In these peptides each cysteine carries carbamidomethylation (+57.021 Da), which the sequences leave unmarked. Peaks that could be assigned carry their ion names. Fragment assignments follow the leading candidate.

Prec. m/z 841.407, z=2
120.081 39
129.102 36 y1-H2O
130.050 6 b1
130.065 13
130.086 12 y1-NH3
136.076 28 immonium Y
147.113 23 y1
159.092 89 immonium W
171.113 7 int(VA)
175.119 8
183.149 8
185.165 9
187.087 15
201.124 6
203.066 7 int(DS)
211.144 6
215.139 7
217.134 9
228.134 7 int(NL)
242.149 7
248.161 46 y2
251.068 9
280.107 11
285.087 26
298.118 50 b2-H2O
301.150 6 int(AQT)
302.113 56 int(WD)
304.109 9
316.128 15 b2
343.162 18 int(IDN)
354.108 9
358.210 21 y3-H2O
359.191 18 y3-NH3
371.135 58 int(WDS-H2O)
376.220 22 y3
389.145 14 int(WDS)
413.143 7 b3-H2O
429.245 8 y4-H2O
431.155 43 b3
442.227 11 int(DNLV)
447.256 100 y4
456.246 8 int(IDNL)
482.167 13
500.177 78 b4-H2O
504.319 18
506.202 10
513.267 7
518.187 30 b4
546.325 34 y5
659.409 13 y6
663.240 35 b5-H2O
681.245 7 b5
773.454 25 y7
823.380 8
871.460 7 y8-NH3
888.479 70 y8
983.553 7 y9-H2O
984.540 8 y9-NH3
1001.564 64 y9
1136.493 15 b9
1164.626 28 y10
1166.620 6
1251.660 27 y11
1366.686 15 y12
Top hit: (ac)-SWDSYIDNLVAQTK, 99%
Chemical formula: C75H112N18O26
Share of listed intensity explained: 82%
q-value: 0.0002
Precursor neutral mass: 1680.799 Da

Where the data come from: The sample was prepared from Pocillopora acuta. Recorded for this sample: material: whole larvae (pool of 10); time: planula larva. Digestion protease: trypsin. Measured on Q Exactive HF (HCD).